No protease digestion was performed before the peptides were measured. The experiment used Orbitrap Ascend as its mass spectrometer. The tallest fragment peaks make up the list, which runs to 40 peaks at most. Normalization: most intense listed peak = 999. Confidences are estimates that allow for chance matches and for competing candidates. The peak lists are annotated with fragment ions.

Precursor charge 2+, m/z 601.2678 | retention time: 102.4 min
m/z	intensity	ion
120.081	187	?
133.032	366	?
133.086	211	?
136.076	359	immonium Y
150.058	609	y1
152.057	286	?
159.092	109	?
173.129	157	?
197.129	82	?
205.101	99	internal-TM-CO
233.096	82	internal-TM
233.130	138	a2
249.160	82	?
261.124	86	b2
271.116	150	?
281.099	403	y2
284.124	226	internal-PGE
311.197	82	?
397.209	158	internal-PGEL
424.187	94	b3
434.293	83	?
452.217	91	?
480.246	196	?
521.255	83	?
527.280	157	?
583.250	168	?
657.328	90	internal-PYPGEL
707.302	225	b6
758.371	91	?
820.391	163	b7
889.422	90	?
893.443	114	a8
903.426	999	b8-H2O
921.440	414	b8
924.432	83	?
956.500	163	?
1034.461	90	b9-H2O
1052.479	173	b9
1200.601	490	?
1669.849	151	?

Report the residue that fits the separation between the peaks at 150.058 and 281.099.
Measured gap 131.041 versus residue mass 131.040: a match to methionine (M).

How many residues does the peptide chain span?
10 amino acid residues.

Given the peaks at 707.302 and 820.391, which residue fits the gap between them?
The peaks are 113.089 apart, matching leucine or isoleucine (L/I) with residue mass 113.084.

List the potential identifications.
YPYPGELTMM, very strong

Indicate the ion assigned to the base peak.
m/z 903.426, ion b8-H2O, the first 8 residues (YPYPGELT), charge 1+ after loss of water.